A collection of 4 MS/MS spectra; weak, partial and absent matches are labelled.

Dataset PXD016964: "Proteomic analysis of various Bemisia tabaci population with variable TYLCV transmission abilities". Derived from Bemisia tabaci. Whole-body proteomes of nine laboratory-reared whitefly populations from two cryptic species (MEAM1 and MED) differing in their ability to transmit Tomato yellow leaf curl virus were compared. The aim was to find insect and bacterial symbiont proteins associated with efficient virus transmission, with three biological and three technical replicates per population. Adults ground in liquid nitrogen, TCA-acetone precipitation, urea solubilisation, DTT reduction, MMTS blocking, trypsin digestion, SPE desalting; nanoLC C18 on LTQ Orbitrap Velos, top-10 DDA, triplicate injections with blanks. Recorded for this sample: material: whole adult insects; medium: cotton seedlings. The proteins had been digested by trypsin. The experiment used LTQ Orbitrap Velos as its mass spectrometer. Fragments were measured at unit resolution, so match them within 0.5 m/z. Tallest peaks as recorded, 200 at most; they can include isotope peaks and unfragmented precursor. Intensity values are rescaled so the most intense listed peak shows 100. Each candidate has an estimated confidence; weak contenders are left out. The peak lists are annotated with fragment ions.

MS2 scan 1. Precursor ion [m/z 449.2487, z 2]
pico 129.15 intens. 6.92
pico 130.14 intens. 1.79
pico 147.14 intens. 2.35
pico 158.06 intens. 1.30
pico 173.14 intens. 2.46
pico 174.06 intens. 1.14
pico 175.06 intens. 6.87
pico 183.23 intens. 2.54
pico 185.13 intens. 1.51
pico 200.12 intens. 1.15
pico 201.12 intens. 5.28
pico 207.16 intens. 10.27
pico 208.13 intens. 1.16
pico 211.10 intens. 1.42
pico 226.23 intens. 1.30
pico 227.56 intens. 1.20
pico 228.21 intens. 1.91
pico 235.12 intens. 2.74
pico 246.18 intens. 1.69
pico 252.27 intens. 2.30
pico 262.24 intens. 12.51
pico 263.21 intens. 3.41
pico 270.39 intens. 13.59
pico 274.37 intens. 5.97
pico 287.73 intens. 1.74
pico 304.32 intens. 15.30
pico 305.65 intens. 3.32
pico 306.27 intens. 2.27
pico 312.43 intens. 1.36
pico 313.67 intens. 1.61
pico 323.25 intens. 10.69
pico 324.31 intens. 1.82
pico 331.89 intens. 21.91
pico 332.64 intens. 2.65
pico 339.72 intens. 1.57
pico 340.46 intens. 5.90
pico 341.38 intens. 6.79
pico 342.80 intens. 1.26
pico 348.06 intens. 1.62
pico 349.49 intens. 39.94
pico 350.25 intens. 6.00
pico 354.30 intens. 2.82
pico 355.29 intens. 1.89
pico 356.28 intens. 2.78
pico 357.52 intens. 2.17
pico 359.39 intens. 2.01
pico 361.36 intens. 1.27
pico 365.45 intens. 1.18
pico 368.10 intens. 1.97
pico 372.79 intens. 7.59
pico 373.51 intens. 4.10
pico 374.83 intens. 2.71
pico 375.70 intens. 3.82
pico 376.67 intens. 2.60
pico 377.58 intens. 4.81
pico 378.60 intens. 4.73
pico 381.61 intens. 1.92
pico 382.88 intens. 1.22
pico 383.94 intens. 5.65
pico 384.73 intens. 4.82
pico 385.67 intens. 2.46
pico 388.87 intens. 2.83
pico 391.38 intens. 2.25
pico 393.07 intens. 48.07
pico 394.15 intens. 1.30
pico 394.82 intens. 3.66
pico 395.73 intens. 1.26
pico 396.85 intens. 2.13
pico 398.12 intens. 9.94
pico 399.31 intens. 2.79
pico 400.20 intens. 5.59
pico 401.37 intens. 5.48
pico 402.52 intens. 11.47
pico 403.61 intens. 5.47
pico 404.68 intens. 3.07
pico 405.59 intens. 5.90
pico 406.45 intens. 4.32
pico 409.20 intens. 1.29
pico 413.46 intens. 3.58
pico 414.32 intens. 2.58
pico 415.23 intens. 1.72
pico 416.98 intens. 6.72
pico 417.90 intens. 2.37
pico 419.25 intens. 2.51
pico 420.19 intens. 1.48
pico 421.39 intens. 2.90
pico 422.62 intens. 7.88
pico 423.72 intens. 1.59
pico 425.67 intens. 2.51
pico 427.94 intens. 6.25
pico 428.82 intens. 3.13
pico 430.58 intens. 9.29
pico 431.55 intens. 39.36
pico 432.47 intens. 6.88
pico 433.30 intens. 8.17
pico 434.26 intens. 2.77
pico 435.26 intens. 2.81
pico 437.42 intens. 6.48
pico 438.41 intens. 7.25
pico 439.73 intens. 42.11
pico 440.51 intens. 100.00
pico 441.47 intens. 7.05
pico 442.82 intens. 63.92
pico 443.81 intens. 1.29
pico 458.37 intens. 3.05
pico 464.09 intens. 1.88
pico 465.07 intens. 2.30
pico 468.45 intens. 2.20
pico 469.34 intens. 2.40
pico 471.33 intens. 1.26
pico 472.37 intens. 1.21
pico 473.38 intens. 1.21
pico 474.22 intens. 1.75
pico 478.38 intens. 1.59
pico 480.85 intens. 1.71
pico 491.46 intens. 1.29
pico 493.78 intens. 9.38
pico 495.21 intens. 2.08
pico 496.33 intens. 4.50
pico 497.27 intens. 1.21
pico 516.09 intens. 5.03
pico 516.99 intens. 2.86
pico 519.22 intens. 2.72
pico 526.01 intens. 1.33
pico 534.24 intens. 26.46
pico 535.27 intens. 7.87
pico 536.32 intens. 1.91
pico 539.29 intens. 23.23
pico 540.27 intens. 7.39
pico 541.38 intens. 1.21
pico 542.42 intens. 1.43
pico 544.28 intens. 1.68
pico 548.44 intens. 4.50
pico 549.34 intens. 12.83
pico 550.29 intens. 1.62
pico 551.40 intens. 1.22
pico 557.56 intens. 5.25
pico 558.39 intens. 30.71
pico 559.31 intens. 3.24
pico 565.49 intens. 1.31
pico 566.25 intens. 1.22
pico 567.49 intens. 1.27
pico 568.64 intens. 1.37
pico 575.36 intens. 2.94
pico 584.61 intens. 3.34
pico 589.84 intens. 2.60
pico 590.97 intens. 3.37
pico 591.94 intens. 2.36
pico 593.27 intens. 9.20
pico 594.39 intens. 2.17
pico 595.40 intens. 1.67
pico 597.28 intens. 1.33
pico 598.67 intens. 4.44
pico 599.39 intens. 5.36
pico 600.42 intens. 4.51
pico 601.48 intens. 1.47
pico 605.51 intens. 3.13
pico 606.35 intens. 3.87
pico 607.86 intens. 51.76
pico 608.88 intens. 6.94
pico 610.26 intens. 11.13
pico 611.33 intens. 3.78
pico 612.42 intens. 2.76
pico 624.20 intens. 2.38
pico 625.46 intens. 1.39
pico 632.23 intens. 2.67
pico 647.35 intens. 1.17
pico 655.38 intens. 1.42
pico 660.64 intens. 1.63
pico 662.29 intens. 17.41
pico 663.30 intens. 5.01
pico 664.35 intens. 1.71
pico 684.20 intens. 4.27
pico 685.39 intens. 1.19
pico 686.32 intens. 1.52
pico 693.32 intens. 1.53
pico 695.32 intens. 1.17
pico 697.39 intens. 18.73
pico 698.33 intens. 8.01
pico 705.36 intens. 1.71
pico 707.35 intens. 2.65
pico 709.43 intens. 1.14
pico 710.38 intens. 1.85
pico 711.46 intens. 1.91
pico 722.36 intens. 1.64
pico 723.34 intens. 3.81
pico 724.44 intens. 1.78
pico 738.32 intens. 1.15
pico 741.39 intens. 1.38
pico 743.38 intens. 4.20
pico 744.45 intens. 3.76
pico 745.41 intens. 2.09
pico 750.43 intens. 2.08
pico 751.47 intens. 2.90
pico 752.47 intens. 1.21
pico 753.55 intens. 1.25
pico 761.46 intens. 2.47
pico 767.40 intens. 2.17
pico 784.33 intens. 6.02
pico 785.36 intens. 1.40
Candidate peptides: not identified

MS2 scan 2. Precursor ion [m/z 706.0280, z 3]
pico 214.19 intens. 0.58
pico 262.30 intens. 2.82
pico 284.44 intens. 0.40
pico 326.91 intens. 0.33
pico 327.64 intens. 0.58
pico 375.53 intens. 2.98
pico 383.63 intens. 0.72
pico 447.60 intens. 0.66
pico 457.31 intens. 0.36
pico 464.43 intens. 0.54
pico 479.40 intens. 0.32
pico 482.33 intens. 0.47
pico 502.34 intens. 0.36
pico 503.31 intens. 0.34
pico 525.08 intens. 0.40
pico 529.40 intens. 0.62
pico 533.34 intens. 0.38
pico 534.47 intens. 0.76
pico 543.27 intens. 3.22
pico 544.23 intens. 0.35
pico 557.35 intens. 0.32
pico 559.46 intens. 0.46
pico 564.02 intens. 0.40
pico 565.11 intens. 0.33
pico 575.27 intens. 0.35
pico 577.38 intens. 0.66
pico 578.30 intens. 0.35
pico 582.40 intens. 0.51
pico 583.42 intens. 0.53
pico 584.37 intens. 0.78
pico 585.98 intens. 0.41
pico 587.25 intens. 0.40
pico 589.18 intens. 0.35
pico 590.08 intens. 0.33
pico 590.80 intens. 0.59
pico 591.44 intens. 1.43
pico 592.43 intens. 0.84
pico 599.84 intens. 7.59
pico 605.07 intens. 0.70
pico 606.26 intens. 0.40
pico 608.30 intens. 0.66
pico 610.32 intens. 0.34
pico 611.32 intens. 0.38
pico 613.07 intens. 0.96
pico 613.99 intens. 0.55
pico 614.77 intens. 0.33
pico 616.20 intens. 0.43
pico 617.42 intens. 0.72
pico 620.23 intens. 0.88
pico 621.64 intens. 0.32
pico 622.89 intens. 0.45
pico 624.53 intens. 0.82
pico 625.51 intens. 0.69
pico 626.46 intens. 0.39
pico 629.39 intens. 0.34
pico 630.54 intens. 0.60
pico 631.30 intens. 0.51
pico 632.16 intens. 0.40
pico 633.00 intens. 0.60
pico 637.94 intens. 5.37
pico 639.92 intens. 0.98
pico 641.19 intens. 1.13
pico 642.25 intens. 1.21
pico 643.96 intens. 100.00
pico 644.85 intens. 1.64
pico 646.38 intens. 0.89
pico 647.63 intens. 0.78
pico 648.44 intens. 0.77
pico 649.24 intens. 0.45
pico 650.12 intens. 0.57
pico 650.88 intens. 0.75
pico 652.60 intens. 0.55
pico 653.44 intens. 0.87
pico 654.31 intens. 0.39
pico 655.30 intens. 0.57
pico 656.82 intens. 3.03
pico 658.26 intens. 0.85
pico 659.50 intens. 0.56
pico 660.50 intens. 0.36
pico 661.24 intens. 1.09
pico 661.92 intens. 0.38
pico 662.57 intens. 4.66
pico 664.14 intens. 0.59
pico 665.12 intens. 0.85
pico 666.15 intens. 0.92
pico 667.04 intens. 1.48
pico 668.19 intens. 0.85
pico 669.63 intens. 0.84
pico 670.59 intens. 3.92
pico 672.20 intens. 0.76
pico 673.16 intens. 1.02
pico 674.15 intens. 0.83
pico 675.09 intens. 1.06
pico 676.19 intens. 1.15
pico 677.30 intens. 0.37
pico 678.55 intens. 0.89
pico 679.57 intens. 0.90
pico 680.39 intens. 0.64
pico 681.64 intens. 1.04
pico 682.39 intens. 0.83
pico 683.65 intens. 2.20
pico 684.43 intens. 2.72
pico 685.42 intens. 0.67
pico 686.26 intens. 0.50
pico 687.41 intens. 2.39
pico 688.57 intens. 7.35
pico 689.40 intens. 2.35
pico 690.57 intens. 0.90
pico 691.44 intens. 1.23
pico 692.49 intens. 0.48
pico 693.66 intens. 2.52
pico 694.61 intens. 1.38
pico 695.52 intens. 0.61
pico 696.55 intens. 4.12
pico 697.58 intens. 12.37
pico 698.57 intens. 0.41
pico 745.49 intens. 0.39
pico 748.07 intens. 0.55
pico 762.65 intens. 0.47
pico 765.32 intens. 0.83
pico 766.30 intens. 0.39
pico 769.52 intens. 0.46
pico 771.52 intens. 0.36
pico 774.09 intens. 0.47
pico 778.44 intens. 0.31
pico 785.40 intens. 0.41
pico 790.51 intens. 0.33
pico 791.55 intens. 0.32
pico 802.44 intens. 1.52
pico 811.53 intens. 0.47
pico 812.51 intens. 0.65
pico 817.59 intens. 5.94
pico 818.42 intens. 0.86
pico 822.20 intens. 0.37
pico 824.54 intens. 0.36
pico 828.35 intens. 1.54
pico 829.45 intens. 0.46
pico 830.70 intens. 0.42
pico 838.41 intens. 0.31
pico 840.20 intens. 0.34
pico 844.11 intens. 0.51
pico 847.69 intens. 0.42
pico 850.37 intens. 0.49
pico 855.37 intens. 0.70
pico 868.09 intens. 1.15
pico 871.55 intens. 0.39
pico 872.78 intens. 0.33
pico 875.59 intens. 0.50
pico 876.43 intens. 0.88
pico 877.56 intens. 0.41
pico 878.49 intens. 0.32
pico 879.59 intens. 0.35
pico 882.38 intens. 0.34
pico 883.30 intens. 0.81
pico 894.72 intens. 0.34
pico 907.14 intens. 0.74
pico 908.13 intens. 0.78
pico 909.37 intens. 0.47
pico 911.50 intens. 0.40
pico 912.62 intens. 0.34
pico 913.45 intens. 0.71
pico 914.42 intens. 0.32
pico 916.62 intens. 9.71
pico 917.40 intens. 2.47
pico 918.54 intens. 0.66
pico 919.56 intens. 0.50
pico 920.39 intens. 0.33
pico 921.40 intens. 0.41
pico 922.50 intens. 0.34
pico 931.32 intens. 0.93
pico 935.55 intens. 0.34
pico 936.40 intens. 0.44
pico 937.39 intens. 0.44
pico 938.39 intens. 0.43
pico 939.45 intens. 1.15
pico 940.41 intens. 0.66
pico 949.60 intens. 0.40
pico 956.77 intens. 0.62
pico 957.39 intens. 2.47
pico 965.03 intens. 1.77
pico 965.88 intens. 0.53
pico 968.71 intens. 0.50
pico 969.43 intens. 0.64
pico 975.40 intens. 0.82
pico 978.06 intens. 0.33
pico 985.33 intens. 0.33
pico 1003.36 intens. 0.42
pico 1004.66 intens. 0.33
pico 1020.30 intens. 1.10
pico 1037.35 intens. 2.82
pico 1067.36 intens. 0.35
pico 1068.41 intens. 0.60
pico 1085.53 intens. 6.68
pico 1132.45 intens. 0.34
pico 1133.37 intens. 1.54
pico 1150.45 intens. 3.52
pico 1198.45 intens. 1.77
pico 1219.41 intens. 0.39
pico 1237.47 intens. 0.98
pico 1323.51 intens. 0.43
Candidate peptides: unassigned

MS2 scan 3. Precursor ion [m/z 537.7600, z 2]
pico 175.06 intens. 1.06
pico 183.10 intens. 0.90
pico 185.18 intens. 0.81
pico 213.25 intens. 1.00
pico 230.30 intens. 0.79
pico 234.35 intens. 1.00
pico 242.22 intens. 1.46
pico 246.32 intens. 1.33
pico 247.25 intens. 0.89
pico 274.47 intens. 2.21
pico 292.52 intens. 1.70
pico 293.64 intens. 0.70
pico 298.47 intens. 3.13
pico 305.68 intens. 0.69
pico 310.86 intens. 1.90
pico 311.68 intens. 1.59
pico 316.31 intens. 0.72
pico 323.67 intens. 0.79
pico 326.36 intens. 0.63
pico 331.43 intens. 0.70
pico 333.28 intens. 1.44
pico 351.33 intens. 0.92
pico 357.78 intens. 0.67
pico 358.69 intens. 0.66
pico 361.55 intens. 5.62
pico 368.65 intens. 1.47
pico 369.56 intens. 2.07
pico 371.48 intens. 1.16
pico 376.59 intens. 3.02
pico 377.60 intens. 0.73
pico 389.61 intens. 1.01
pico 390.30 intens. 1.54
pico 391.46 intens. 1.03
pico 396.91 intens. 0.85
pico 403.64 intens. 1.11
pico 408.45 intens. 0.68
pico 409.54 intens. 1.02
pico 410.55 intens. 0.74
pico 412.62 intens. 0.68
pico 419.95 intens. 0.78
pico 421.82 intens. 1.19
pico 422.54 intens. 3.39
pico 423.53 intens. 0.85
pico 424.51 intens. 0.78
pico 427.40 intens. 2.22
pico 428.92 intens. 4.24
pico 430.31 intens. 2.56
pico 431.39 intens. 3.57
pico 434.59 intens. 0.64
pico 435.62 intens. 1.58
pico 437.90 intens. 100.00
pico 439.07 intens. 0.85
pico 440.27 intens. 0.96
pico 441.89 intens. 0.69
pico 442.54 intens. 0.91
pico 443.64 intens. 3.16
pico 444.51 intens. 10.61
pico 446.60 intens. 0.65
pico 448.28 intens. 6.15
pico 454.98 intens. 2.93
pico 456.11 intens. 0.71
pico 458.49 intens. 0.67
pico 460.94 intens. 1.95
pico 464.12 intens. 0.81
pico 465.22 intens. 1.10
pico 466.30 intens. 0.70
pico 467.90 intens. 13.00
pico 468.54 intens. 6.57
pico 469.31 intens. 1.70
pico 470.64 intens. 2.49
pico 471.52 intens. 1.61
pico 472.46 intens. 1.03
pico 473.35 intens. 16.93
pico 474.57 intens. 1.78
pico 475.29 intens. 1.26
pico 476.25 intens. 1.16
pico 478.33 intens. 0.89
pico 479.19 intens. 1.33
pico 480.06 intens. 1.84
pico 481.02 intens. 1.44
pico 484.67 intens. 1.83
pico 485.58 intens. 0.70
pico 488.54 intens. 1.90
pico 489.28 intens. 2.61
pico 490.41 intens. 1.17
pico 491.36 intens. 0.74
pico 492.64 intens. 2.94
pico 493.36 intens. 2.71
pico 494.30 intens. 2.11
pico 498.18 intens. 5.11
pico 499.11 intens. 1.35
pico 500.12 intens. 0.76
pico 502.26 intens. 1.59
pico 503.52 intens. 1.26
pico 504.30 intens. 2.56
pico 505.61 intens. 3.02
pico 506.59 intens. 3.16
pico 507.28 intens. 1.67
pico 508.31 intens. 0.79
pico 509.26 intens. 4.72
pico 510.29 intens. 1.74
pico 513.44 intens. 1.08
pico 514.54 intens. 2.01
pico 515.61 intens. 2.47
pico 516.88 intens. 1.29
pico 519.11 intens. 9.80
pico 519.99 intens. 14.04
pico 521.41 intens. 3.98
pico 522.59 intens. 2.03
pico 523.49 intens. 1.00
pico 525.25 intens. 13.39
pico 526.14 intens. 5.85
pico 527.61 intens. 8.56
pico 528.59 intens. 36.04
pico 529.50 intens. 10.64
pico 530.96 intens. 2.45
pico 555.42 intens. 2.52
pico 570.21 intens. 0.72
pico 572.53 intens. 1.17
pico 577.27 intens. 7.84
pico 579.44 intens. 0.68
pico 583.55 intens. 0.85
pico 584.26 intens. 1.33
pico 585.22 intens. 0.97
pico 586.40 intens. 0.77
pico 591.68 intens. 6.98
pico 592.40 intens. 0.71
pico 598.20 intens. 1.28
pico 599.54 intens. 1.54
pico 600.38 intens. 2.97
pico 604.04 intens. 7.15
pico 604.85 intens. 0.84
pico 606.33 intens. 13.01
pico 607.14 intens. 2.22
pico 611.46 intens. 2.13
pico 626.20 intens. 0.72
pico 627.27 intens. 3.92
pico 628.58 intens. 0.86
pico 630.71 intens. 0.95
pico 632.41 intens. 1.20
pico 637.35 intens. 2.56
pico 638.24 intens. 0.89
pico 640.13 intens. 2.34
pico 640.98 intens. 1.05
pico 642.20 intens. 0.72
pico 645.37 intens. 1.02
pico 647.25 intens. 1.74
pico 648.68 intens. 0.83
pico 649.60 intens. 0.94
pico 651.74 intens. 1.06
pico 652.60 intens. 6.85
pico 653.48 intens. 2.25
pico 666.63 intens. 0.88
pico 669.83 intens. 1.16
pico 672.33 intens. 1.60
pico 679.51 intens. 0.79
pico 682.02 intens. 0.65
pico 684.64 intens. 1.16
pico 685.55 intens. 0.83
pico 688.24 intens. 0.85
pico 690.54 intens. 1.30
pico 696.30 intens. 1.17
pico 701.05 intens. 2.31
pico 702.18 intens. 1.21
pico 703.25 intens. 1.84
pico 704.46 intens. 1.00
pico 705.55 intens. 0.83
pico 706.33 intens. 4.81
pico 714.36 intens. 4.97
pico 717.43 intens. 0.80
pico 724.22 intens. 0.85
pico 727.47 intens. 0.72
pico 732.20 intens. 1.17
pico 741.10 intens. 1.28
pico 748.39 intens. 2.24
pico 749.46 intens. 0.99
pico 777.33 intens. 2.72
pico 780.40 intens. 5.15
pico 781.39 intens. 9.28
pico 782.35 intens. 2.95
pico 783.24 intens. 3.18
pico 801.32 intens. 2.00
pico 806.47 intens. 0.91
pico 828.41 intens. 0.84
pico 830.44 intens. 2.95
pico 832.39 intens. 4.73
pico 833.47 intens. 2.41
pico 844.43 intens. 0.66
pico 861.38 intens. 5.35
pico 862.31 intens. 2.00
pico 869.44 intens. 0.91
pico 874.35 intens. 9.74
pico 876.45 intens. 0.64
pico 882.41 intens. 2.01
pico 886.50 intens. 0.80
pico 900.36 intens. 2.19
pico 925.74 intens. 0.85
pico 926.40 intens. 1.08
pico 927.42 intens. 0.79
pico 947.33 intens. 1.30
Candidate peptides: none found

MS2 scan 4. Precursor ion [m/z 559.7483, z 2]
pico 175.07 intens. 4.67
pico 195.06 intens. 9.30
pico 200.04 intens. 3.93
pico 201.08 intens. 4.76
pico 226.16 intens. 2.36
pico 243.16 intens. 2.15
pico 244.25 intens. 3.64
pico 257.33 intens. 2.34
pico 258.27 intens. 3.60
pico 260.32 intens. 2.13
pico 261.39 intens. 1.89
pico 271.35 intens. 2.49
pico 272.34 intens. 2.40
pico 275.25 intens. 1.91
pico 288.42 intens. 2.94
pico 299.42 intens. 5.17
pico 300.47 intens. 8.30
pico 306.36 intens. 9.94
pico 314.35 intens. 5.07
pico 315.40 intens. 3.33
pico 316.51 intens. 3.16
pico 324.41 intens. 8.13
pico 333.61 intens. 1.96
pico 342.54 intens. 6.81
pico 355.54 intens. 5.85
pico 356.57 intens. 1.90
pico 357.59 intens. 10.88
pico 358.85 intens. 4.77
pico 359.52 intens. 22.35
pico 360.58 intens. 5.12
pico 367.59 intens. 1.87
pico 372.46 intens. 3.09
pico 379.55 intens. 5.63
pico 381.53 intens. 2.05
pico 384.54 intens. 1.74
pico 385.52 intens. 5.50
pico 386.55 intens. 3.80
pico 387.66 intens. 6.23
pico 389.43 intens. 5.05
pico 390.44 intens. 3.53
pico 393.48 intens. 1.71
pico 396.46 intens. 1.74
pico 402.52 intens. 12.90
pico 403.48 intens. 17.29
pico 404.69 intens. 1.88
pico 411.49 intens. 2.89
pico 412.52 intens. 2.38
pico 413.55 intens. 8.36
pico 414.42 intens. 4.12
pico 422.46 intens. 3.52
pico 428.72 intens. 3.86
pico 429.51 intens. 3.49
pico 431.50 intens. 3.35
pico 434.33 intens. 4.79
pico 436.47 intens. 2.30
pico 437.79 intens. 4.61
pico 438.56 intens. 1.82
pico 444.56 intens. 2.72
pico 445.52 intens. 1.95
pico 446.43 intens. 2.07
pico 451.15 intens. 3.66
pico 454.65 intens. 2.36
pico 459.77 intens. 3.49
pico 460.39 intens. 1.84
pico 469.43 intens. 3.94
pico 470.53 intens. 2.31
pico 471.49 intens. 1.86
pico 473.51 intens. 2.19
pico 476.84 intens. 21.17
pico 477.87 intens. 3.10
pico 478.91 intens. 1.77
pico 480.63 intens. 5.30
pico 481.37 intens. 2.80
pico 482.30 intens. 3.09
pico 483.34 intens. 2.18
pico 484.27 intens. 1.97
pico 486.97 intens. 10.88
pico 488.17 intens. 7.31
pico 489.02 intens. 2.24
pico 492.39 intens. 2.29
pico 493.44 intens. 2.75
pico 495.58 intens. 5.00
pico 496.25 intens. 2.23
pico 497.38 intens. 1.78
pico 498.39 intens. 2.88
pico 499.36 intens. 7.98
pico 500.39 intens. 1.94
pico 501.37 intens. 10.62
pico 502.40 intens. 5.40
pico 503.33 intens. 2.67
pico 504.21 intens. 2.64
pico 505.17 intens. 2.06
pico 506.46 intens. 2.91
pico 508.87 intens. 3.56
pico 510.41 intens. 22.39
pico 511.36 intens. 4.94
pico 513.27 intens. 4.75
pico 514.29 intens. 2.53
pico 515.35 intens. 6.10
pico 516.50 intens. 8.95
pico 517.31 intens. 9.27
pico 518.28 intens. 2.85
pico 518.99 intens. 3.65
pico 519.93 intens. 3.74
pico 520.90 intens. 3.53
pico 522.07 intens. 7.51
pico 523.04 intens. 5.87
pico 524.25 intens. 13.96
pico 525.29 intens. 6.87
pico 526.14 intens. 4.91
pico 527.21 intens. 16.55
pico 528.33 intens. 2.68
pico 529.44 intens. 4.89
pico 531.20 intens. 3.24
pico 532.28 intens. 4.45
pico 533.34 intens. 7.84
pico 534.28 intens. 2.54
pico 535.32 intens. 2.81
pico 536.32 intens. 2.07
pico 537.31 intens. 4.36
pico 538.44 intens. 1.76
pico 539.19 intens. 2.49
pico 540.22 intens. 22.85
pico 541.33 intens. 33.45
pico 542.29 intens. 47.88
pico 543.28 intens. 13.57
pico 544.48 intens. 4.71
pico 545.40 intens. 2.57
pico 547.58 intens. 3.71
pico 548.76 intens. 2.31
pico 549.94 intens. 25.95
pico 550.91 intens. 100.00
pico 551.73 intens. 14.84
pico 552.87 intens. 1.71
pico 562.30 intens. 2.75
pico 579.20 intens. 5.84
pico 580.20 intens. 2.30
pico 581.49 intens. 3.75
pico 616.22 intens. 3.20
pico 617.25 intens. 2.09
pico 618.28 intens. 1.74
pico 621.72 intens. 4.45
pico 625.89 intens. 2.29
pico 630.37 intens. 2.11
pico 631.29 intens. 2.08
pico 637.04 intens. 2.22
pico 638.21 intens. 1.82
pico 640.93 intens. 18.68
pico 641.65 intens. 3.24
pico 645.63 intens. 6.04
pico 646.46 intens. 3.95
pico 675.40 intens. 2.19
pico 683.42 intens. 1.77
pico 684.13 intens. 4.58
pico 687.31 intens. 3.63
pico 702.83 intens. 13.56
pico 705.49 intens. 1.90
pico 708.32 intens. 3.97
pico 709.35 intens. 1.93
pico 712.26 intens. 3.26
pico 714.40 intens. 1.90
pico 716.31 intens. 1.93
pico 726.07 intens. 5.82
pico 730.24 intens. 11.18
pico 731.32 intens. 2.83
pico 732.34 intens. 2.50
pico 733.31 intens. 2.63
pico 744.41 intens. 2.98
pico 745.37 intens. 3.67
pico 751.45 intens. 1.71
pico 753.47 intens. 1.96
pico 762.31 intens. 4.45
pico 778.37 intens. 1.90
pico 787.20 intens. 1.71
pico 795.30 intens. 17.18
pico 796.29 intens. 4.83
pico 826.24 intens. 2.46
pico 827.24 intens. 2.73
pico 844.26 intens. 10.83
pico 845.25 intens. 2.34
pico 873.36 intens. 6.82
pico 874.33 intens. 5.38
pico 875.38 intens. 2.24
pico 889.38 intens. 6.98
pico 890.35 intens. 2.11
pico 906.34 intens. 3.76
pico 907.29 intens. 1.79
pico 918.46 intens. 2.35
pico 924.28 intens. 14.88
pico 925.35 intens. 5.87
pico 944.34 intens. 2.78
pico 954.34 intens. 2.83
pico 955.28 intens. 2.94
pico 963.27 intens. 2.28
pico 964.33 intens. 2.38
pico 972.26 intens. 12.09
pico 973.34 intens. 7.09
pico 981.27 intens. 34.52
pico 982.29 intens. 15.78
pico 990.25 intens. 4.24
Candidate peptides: unidentified